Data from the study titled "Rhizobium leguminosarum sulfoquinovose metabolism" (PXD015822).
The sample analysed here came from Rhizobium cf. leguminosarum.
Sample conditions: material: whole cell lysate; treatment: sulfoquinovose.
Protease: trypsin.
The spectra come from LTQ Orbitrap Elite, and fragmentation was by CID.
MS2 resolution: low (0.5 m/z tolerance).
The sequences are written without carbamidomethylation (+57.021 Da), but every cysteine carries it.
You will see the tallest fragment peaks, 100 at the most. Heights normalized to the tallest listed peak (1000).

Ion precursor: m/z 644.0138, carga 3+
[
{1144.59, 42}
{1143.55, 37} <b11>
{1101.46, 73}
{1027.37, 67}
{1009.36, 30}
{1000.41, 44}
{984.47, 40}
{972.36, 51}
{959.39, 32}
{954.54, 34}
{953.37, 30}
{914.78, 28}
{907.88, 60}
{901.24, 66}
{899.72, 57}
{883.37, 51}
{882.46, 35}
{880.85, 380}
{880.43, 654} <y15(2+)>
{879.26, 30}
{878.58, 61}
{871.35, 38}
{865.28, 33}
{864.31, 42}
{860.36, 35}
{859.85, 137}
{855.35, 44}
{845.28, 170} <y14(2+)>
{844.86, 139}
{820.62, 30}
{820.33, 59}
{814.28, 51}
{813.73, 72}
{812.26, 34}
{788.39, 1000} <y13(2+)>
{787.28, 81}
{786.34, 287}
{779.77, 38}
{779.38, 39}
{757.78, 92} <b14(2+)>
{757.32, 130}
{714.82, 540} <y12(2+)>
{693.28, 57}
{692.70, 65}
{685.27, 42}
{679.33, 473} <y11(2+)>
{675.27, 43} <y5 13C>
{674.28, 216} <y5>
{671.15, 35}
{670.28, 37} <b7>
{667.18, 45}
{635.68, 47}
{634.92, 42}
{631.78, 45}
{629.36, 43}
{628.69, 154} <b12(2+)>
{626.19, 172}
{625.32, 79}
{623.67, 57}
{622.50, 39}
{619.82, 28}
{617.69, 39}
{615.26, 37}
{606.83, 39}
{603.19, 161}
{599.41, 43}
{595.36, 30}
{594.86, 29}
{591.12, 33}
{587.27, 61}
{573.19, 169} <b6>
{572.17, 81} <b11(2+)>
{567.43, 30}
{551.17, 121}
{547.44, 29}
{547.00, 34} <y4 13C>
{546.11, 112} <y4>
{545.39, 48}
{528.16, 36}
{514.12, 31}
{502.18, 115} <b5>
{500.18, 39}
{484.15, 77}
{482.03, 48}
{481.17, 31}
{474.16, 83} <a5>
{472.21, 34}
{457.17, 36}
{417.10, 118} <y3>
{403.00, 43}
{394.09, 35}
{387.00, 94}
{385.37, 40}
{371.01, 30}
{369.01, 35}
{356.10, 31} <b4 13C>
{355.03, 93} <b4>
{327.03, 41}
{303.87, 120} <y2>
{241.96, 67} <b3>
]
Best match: AVALFAPSKEELQEIER
Match probability: 99%
Lower-ranked matches: nothing close
PTMs: none; Mass error: -0.6 ppm; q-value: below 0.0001; Measured neutral mass: 1929.020 Da; Order taken from the database: A1-V2, S8-E11, E16-R17